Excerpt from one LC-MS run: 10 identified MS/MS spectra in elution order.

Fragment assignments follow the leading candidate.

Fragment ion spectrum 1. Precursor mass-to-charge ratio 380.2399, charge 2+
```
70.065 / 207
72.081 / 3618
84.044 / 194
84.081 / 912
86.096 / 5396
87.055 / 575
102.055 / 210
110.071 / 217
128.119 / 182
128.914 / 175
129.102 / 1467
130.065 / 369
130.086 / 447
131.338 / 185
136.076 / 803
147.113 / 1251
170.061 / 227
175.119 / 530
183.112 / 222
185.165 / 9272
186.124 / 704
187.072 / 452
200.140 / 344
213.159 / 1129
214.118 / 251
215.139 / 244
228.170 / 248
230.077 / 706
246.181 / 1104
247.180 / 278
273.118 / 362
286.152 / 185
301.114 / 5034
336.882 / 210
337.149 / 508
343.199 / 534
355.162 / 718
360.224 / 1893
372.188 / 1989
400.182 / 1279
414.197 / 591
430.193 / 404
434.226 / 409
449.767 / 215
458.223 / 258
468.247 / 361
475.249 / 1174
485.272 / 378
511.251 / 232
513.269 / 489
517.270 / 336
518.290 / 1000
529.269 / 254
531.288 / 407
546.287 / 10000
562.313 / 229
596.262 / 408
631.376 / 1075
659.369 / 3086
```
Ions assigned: 147.11 = y1 | 246.18 = y2 | 360.22 = y3 | 631.38 = y6 | 200.14 = b2 | 129.10 = y1-H2O | 130.09 = y1-NH3 | 228.17 = y2-H2O | 343.20 = y3-NH3 | 183.11 = b2-NH3 | 72.08 = V immonium | 84.08 = K-NH3 immonium | 87.06 = N immonium
Peptide matches:
1. KATVNVK (95%)
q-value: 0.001
Neutral mass: 758.465 Da
Order not fixed by the main ion series: T3-V4
Looks chimeric with: VIADNVK [z=2] - 213.16 = b2 | 475.25 = y4 | 513.27 = b5 | 546.29 = y5 | 659.37 = y6

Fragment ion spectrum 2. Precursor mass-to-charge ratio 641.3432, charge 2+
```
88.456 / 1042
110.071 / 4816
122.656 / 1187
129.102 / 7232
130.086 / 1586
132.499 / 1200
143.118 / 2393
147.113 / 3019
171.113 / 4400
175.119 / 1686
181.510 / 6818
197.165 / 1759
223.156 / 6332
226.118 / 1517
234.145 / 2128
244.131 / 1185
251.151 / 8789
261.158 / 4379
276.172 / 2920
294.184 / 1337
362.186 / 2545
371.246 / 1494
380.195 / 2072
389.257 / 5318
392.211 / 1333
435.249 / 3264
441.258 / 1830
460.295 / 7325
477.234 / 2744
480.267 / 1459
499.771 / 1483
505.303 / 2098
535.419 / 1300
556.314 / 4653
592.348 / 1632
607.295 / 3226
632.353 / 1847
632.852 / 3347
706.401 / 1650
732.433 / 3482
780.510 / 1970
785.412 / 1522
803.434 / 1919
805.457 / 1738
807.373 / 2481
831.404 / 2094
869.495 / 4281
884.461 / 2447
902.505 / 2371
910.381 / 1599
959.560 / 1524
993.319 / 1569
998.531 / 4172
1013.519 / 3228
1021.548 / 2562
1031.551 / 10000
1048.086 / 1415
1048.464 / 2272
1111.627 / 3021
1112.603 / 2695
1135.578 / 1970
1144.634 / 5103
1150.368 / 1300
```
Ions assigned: 147.11 = y1 | 261.16 = y2 | 477.23 = y4 | 803.43 = y7 | 902.51 = y8 | 1031.55 = y9 | 1144.63 = y10 | 251.15 = b2 | 380.20 = b3 | 592.35 = b5 | 706.40 = b6 | 805.46 = b7 | 1021.55 = b9 | 1135.58 = b10 | 129.10 = y1-H2O | 130.09 = y1-NH3 | 244.13 = y2-NH3 | 785.41 = y7-H2O | 1013.52 = y9-H2O | 362.19 = b3-H2O | 223.16 = a2 | 632.35 = p-H2O^2 | 110.07 = H immonium
Peptide matches:
1. HLEVLNVSENK (99%)
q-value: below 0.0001
Neutral mass: 1280.672 Da
Order not fixed by the main ion series: S8-E9
Looks chimeric with: AVIEHNLLSASK [z=2] - 171.11 = b2 | 234.15 = y2 | 505.30 = y5 | 732.43 = y7 | 869.50 = y8 | 998.53 = y9 | 1111.63 = y10

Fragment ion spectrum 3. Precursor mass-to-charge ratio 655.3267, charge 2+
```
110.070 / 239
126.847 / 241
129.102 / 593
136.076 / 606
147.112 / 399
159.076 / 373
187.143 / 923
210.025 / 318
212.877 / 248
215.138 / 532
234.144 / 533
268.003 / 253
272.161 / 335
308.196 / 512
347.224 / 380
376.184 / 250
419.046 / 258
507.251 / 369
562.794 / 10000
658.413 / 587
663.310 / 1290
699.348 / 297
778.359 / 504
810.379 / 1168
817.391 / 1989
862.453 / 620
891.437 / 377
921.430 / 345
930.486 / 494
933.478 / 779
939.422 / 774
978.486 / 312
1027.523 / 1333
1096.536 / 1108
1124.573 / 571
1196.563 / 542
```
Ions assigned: 147.11 = y1 | 663.31 = y6 | 810.38 = y7 | 939.42 = y8 | 1196.56 = y11 | 272.16 = b3 | 129.10 = y1-H2O
Peptide matches:
1. IGTVEFPASC[+57.0215]TK (98%)
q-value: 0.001
Neutral mass: 1308.639 Da
Order not fixed by the main ion series: G2-T3, P7-T11

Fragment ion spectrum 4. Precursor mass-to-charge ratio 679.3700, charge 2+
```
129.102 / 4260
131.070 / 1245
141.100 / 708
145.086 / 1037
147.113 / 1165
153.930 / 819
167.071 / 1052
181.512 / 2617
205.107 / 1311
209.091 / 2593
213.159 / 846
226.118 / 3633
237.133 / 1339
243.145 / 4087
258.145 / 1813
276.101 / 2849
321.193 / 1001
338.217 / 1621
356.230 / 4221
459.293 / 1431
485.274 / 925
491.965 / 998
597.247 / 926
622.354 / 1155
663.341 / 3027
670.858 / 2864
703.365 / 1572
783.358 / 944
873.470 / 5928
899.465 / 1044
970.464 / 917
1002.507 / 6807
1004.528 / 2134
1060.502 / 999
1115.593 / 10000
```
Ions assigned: 147.11 = y1 | 459.29 = y4 | 703.37 = y6 | 873.47 = y8 | 1002.51 = y9 | 1115.59 = y10 | 622.35 = y11^2 | 243.15 = b2 | 356.23 = b3 | 485.27 = b4 | 129.10 = y1-H2O | 258.15 = y2-NH3 | 226.12 = b2-NH3 | 338.22 = b3-H2O | 670.86 = p-NH3^2
Peptide matches:
1. NKLEGLEDALQK (99%)
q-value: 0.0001
Neutral mass: 1356.725 Da
Order not fixed by the main ion series: G5-L6, E7-D8, A9-Q11

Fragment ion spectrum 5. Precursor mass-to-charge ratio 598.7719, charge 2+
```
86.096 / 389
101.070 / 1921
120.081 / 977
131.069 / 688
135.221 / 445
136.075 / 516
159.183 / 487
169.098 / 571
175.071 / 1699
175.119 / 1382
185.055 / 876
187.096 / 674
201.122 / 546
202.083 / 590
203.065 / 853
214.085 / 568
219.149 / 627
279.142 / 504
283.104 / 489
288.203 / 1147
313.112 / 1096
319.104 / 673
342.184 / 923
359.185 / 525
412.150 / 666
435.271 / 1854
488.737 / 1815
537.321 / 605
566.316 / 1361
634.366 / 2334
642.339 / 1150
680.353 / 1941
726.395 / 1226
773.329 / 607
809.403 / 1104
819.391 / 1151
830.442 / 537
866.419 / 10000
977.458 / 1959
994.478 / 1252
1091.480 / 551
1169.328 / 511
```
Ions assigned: 175.12 = y1 | 288.20 = y2 | 435.27 = y3 | 566.32 = y4 | 680.35 = y5 | 809.40 = y6 | 866.42 = y7 | 994.48 = y8 | 203.07 = b2 | 977.46 = y8-NH3 | 488.74 = y8-H2O^2 | 185.06 = b2-H2O | 313.11 = b3-H2O | 175.07 = a2 | 86.10 = L/I immonium | 101.07 = Q immonium | 120.08 = F immonium
Peptide matches:
1. DSQGENMFLR (99%)
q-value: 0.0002
Neutral mass: 1195.529 Da
Order not fixed by the main ion series: D1-S2

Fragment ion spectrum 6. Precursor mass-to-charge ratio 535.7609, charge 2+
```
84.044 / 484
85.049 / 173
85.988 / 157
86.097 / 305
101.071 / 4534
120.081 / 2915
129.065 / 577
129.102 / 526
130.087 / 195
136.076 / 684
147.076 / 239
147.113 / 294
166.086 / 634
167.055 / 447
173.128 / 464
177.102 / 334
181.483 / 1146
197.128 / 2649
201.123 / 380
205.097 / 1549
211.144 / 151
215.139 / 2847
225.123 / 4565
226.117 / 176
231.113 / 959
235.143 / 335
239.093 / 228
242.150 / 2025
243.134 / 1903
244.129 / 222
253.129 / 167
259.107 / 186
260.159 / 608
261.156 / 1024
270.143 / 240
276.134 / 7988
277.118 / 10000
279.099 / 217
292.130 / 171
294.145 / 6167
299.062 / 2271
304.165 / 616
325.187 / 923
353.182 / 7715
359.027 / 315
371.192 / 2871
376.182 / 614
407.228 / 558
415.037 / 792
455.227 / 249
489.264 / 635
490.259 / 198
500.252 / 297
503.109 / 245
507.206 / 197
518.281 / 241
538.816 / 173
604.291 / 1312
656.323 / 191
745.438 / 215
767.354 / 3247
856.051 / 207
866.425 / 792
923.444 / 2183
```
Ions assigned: 147.11 = y1 | 261.16 = y2 | 376.18 = y3 | 489.26 = y4 | 604.29 = y5 | 767.35 = y6 | 866.43 = y7 | 923.44 = y8 | 205.10 = b2 | 304.17 = b3 | 129.10 = y1-H2O | 130.09 = y1-NH3 | 244.13 = y2-NH3 | 177.10 = a2 | 86.10 = L/I immonium | 120.08 = F immonium | 136.08 = Y immonium
Peptide matches:
1. FGVYDIDNK (99%)
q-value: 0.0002
Neutral mass: 1069.507 Da
Order not fixed by the main ion series: none

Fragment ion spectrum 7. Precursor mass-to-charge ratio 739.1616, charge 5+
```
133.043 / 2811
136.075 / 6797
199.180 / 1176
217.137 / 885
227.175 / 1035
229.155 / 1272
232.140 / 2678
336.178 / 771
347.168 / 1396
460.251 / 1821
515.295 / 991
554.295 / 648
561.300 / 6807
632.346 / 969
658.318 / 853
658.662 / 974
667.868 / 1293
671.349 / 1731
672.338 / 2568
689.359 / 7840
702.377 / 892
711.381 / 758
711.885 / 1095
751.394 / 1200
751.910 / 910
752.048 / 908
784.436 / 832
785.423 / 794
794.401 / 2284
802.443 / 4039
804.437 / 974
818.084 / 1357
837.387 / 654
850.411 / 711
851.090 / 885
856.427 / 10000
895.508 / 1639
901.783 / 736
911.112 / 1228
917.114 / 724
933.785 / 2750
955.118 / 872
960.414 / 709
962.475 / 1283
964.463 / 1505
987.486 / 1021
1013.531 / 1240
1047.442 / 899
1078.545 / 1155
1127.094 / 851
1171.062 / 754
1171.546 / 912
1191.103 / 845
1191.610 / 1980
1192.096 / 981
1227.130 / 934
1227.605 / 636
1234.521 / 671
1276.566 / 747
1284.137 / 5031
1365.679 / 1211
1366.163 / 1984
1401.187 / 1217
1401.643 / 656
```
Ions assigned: 232.14 = y2 | 347.17 = y3 | 460.25 = y4 | 561.30 = y5 | 689.36 = y6 | 802.44 = y7 | 962.48 = y8 | 227.18 = b2 | 895.51 = b7 | 554.30 = b9^2 | 632.35 = b11^2 | 667.87 = b12^2 | 711.38 = b13^2 | 804.44 = b15^2 | 1013.53 = b18^2 | 751.39 = b20^3 | 1191.10 = b21^2 | 794.40 = b21^3 | 818.08 = b22^3 | 1284.14 = b23^2 | 856.43 = b23^3 | 1365.68 = b24^2 | 671.35 = y6-H2O | 672.34 = y6-NH3 | 336.18 = y6-H2O^2 | 784.44 = y7-H2O | 785.42 = y7-NH3 | 702.38 = b13-H2O^2 | 751.91 = b14-H2O^2 | 199.18 = a2 | 133.04 = C(cam) immonium | 136.08 = Y immonium | 711.89 = b13^2 iso1 | 1191.61 = b21^2 iso1
Peptide matches:
1. LLLFDRHPDGVASVSFRDPEEADYC[+57.0215]IQTLDGR (99%)
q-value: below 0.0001
Neutral mass: 3690.772 Da
Order not fixed by the main ion series: L3-H7, P8-D9, G10-V11, V14-S15, F16-D18, P19-E20, G31-R32

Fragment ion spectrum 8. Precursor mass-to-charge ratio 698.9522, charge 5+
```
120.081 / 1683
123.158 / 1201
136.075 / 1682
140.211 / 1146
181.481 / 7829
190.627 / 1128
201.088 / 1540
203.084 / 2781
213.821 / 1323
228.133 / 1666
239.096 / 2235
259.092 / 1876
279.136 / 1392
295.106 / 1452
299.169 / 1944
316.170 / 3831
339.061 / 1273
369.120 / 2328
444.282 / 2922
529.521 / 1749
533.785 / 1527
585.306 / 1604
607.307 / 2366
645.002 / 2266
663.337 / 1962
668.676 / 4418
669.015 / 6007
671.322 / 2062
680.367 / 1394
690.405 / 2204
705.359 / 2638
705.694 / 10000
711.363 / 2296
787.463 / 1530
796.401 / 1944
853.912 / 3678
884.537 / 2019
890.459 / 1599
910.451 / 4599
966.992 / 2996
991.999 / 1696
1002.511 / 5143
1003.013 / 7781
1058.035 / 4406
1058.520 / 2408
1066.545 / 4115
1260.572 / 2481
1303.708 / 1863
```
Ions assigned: 671.32 = y11^2 | 796.40 = y13^2 | 853.91 = y14^2 | 910.45 = y15^2 | 607.31 = y15^3 | 966.99 = y16^2 | 645.00 = y16^3 | 1002.51 = y17^2 | 668.68 = y17^3 | 1066.55 = y18^2 | 711.36 = y18^3 | 203.08 = b2 | 316.17 = b3 | 1260.57 = b12 | 1058.04 = y18-NH3^2 | 299.17 = internal AVQ | 669.02 = y17^3 iso1 | 1003.01 = y17^2 iso1
Peptide matches:
1. MALIQMGSVEEAVQALIDLHNHDLGENHHLR (90%)
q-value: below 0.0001
Neutral mass: 3489.725 Da
Order not fixed by the main ion series: M1-A2, I4-A12, L19-H20, N21-R31

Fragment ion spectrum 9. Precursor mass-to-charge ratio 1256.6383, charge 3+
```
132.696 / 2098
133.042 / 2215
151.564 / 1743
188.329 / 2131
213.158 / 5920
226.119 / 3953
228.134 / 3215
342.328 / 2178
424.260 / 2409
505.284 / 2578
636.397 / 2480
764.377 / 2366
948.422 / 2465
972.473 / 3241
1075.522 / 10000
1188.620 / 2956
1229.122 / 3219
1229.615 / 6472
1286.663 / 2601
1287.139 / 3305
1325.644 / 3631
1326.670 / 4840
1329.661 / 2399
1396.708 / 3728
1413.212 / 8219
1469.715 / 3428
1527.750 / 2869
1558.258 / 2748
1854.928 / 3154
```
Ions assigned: 505.28 = y4 | 764.38 = y6 | 1075.52 = y9 | 1188.62 = y10 | 1396.71 = y12 | 1527.75 = y13 | 1229.12 = y22^2 | 1413.21 = y26^2 | 213.16 = b2 | 636.40 = b6-H2O | 228.13 = internal VQ | 133.04 = C(cam) immonium | 1229.62 = y22^2 iso1
Peptide matches:
1. VLVQTLC[+57.0215]EPASIGFNIGDVQVMAHLPDVC[+57.0215]VNLMK (90%)
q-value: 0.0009
Neutral mass: 3766.893 Da
Order not fixed by the main ion series: V1-L2, V3-E8, P9-I12, G13-V21, A23-H24, P26-V28, C29-V30, N31-K34

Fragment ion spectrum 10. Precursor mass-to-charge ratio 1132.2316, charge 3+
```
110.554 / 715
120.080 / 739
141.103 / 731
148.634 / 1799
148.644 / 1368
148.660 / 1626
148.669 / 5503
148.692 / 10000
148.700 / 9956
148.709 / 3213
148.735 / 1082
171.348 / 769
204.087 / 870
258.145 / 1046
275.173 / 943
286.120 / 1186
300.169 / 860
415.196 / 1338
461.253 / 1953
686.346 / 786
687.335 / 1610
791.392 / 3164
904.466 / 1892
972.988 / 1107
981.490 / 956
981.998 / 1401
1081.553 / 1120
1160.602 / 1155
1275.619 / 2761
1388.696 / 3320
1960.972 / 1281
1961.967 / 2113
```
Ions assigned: 275.17 = y2 | 461.25 = y3 | 791.39 = y6 | 904.47 = y7 | 1160.60 = y9 | 1275.62 = y10 | 1388.70 = y11 | 1960.97 = y17 | 300.17 = b2 | 415.20 = b3 | 258.15 = y2-NH3 | 686.35 = y11-NH3^2 | 1081.55 = b10-H2O | 120.08 = F immonium | 1961.97 = y17 iso1
Peptide matches:
1. IWDVSVNSVVSTFPMGSTVLDQQLGC[+57.0215]LWQK (90%)
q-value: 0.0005
Neutral mass: 3393.673 Da
Order not fixed by the main ion series: I1-W2, V4-F13, P14-V19, G25-L27, Q29-K30

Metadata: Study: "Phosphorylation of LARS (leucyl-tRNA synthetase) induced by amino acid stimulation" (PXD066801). Taxonomy: Homo sapiens. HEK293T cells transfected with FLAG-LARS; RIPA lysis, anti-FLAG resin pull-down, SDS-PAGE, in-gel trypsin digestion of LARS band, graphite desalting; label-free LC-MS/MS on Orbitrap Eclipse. Conditions of this sample: strain: HEK293T; material: cells; genotype: overexpression of FLAG-tagged LARS; extract: anti-FLAG affinity purification, in-gel digest of LARS band. Enzyme used for proteolysis: trypsin. MS/MS acquired on Orbitrap Eclipse.